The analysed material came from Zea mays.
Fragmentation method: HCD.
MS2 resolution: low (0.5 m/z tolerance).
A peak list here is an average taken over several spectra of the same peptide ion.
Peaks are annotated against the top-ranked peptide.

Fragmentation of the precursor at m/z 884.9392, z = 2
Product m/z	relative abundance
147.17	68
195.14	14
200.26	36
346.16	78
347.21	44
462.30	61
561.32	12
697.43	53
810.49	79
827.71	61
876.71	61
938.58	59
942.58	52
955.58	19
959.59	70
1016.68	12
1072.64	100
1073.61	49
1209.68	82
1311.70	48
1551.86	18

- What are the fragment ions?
  147.17 y1, 462.30 y4, 959.59 y8, 1072.64 y9, 1209.68 y10, 827.71 y14^2, 346.16 b3, 697.43 b6, 810.49 b7, 938.58 b8, 1551.86 b13, 200.26 y2-H2O, 1073.61 y9 iso1

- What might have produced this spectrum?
  DTEITHLQQQIDEAK (firm)

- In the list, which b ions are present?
  b3, b6, b7, b8 and b13.